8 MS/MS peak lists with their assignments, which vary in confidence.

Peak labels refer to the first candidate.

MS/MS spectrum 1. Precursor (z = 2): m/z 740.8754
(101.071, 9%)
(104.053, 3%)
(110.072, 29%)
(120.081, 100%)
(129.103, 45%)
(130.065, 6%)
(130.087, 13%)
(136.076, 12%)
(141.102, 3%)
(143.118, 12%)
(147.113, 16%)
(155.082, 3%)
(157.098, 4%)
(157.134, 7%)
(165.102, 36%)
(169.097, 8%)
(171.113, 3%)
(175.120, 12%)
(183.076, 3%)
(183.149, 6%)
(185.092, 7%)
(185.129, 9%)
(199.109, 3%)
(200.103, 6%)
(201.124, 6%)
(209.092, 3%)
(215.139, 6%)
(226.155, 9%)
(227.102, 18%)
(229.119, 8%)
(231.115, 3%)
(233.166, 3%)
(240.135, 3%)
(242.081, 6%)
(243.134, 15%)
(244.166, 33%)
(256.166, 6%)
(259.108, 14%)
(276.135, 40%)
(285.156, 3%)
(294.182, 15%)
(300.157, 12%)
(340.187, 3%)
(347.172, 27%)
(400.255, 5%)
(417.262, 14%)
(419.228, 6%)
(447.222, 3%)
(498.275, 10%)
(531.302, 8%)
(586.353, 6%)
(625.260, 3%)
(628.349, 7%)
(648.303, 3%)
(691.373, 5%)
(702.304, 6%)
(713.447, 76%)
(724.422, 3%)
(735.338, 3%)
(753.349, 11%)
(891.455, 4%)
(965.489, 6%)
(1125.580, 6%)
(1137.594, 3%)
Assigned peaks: F immonium 120.081, y1-H2O+ 129.103, b2+ 276.135, y2+ 244.166, b3+ 347.172, y1+ 147.113, b2-NH3+ 259.108, y1-NH3+ 130.087, Y immonium 136.076, y2-H2O+ 226.155, Q immonium 101.071, y7+ 691.373, y4+ 400.255, y9+ 891.455
Best hit: FQALEAEGAYGVPK selected as M+1, 0.99
Mods: none
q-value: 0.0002
Taxon: Neurospora crassa

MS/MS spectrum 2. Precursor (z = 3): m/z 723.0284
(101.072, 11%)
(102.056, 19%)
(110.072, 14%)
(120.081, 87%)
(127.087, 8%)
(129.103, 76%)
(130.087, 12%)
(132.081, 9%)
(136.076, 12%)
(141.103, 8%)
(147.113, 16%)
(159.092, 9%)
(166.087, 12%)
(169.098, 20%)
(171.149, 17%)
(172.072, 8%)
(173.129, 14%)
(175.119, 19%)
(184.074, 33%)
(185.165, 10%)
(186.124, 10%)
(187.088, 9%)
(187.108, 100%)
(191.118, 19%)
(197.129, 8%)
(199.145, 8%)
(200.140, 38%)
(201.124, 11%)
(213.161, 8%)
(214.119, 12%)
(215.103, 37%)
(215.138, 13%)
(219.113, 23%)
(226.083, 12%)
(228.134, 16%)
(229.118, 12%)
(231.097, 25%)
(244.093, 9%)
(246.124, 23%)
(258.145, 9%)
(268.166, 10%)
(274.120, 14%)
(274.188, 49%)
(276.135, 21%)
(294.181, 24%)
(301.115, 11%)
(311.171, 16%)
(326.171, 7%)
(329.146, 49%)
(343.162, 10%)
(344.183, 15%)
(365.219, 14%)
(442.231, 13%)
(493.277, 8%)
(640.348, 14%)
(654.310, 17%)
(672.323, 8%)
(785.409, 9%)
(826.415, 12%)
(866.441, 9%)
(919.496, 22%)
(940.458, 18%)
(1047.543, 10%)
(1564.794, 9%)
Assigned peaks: a2+ 187.108, F immonium 120.081, b3+ 329.146, b2+ 215.103, y2+ 294.181, E immonium 102.056, y8+ 940.458, b6-H2O+ 654.310, int. LTE 344.183, y5+ 640.348, y3+ 365.219, b4+ 442.231, y7+ 826.415, y1+ 166.087, int. NGE 301.115, Q immonium 101.072, int. VEN 343.162, b7+ 785.409, b6+ 672.323, y4+ 493.277, int. LTE-H2O 326.171
Best hit: DVNLTEIVENVNGEFQAKF selected as M+1, 0.90; alternatively DVNLTEIVEN(+0.98)VNGEFQAKF, 0.05
Mods: none
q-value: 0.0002
Taxon: Neurospora crassa

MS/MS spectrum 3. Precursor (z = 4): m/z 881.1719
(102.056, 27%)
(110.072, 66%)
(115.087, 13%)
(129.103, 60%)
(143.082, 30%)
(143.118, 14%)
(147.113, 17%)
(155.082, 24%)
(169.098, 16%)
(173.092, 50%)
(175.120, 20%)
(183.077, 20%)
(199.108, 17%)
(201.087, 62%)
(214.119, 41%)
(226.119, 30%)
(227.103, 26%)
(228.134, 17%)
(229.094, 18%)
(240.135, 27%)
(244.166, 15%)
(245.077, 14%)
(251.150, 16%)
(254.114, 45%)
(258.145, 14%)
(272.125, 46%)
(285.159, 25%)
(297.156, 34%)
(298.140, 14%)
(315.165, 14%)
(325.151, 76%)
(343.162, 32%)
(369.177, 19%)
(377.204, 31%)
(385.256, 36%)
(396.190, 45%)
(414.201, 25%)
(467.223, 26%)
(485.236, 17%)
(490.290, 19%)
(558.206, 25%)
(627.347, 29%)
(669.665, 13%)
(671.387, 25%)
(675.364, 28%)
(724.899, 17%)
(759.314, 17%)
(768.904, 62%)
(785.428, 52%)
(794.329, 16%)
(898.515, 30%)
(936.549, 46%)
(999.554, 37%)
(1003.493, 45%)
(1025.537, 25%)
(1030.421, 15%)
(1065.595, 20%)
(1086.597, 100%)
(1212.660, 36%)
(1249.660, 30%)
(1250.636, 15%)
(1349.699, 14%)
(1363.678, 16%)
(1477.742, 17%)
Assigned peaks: b4-H2O+ 325.151, H immonium 110.072, b2+ 201.087, y1-H2O+ 129.103, a2+ 173.092, b3+ 272.125, y8+ 936.549, y17++ 1003.493, b3-H2O+ 254.114, b5-H2O+ 396.190, int. AAA 214.119, y10+ 1212.660, b4+ 343.162, y3+ 377.204, int. AA 143.082, y5+ 627.347, y11++ 675.364, a1+ 102.056, b6-H2O+ 467.223, int. PE 227.103, int. PESED 558.206, b5+ 414.201, b2-H2O+ 183.077, y9+ 1065.595, y4+ 490.290, y12++ 724.899, y1+ 147.113, b6+ 485.236, int. PE-CO 199.108, int. AP 169.098, int. IH 251.150, y2-H2O+ 258.145, a4+ 315.165, int. EAP 298.140, int. ED 245.077, int. AA-CO 115.087
Best hit: EAAAAAAAEKGEEDEAPESEDVHFEPVIHLTEK selected as M+2, 0.90
Mods: none
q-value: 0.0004
Taxon: Neurospora crassa

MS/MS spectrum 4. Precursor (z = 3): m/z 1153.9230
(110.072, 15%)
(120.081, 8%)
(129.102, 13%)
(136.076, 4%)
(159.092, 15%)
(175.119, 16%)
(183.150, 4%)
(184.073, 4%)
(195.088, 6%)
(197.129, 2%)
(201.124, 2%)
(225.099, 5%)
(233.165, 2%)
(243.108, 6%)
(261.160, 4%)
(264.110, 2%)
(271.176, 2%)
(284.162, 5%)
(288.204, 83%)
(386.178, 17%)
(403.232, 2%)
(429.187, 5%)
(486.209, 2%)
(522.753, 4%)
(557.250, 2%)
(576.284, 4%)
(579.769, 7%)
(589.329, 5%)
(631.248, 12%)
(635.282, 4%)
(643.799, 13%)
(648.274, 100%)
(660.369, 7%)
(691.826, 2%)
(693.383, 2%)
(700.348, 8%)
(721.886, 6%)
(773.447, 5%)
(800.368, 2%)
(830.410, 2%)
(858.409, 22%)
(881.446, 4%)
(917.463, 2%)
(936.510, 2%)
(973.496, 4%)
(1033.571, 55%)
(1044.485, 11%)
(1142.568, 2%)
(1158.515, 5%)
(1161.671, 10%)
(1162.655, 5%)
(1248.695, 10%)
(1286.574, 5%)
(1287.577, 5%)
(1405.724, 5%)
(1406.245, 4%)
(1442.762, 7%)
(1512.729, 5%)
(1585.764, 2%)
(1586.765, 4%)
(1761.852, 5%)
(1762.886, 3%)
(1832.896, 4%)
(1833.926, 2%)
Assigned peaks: b5+ 648.274, y2+ 288.204, y9+ 1033.571, b7+ 858.409, b3+ 386.178, y1+ 175.119, W immonium 159.092, H immonium 110.072, b10++ 643.799, b5-NH3+ 631.248, b8+ 1044.485, y10+ 1161.671, y11+ 1248.695, F immonium 120.081, b11++ 700.348, y6+ 660.369, y13+ 1442.762, b9++ 579.769, int. GH 195.088, y13++ 721.886, int. NQ 243.108, b10+ iso1 1287.577, b9+ 1158.515, int. WNQ 429.187, y7+ 773.447, y5+ 589.329, b10+ 1286.574, int. HS 225.099, b10-NH3++ 635.282, Y immonium 136.076, y17+ 1832.896, y16++ 881.446, y18++ 973.496, b8++ 522.753, y2-NH3+ 271.176, b28++ 1585.764, y8+ 936.510, y3+ 403.232, a7+ 830.410, b11-NH3++ 691.826, y12++ 693.383
Best hit: RNDFDPLWNQLLIAGFDGHSKPYLASVDLR selected as M+2, 0.95
Mods: none
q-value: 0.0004
Taxon: Neurospora crassa

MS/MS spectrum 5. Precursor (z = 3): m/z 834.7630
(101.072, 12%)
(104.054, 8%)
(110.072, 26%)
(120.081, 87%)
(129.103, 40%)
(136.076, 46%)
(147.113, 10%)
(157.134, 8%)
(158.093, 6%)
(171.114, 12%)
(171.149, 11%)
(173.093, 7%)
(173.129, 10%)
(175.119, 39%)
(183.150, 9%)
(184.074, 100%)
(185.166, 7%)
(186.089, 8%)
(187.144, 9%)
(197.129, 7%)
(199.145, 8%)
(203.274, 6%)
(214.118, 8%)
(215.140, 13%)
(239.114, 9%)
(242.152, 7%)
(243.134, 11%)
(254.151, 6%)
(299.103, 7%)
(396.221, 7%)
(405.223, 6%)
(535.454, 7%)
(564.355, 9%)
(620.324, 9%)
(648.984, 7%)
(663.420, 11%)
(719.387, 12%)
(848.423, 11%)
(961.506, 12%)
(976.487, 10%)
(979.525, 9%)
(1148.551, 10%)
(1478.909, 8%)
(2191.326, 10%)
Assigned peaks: F immonium 120.081, y1+ 175.119, H immonium 110.072, int. TI 215.140, Q immonium 101.072, y6+ 719.387, b10-H2O+ 961.506, b6+ 663.420, y7+ 848.423, y10+ 1148.551, y8+ 976.487, b5+ 564.355, b10+ 979.525, int. TI-CO 187.144, y5+ 620.324, b2+ 239.114, M immonium 104.054, int. TI-H2O 197.129, int. TA 173.093, y1-NH3+ 158.093, y3+ 405.223
Best hit: HTIVLVGDGSFQVTAQEVSQMVR selected as M+1, 0.85; alternatively HTIVLVGDGSFQ(+0.98)VTAQEVSQMVR, 0.10
Mods: none
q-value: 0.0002
Taxon: Neurospora crassa

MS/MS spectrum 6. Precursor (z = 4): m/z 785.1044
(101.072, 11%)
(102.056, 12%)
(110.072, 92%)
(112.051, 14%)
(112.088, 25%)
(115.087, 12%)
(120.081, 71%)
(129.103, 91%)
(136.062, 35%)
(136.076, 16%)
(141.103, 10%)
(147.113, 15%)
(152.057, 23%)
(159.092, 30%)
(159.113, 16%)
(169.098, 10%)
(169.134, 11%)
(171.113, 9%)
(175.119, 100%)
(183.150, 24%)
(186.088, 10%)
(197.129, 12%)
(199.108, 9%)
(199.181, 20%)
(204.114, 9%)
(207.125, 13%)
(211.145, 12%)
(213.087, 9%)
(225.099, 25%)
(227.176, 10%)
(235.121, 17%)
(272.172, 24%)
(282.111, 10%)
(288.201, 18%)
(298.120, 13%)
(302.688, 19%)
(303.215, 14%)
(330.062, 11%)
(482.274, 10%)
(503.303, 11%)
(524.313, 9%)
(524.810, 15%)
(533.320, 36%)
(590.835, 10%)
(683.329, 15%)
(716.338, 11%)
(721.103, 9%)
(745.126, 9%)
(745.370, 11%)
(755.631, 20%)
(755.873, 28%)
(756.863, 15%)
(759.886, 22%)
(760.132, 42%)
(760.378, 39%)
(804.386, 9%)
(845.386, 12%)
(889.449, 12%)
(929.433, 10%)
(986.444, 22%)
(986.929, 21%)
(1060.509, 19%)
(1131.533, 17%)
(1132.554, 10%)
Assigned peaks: y1+ 175.119, H immonium 110.072, W immonium 159.092, R-NH3 immonium 112.088, y8-NH3+ 986.444, y9+ 1060.509, y10+ 1131.533, y12++ 683.329, y2+ 303.215, b2-NH3+ 298.120, E immonium 102.056, y16++ 889.449, Q immonium 101.072, y6+ 804.386
Best hit: WQHS(+79.97)PDGM(+15.99)VHSPTLTPHAGAQEEENKR selected as M+2, 0.45; alternatively WQHSPDGM(+15.99)VHS(+79.97)PTLTPHAGAQEEENKR selected as M+2, 0.25; alternatively WQHSPDGM(+15.99)VHSPTLT(+79.97)PHAGAQEEENKR selected as M+2, 0.10
Taxon: Neurospora crassa

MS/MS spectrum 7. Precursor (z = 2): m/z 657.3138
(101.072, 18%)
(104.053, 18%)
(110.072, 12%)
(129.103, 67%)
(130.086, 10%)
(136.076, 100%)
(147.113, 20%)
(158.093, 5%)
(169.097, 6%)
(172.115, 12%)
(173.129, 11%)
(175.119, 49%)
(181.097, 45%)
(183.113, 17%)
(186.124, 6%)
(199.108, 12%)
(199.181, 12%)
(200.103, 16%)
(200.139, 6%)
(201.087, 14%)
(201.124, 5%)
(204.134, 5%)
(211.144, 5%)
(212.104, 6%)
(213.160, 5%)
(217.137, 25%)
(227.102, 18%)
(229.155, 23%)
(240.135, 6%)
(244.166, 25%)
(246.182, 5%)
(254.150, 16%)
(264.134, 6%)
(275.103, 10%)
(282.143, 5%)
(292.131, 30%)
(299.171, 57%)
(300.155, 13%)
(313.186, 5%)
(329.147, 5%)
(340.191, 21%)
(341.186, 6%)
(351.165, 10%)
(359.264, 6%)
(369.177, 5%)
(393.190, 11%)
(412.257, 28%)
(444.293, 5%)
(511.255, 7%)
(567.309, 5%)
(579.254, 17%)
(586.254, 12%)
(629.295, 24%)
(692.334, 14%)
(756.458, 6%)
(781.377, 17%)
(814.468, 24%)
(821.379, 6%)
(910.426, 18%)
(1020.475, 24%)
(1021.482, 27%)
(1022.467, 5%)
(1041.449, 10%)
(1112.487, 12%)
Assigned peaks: y1+ 175.119, a3+ 244.166, y7+ 910.426, M immonium 104.053, b2-H2O+ 183.113, y6+ 781.377, b3-H2O+ 254.150, y9+ 1112.487, a2+ 173.129, y8+ 1041.449, y1-NH3+ 158.093, b2+ 201.124
Best hit: LSAMESEFKDR selected as M+1, 0.99
Mods: none
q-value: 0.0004
Taxon: Neurospora crassa

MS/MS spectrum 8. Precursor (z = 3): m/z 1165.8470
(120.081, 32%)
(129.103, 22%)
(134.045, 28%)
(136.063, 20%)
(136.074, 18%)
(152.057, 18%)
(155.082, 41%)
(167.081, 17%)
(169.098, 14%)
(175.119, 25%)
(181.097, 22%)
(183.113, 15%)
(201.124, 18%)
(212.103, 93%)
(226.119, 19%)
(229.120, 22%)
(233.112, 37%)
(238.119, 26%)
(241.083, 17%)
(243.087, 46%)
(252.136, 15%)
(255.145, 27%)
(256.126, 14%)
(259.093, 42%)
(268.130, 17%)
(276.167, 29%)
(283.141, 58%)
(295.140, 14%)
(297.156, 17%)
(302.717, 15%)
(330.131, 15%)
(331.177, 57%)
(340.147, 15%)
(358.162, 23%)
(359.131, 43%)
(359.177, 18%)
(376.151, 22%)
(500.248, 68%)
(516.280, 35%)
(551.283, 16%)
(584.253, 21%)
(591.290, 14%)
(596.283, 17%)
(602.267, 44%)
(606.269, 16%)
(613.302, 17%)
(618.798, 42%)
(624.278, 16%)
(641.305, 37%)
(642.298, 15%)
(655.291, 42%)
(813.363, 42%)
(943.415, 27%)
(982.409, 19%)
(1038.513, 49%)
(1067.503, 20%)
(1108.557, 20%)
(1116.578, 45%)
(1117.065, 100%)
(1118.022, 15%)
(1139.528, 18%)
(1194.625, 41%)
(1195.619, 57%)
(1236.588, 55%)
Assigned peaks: y3-H2O+ 331.177, y11+ 1236.588, y11++ 618.798, y8+ 943.415, y1+ 175.119, y10+ 1139.528, Y immonium 136.074
Best hit: S(+79.97)MPSTPATTPPGSTIQSMQNYPPVSQSYESSR selected as M+2, 0.10; alternatively SMPST(+79.97)PATTPPGSTIQSMQNYPPVSQSYESSR selected as M+2, 0.10; alternatively SMPSTPATTPPGSTIQSMQNY(+79.97)PPVSQSYESSR selected as M+2, 0.10; alternatively SMPSTPATT(+79.97)PPGSTIQSMQNYPPVSQSYESSR selected as M+2, 0.05

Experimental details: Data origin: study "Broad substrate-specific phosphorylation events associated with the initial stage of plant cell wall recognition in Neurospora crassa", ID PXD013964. Material from Neurospora crassa was analysed. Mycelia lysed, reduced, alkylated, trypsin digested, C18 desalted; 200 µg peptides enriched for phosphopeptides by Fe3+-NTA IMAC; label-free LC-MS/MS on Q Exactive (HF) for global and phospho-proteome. The proteins were cleaved with trypsin.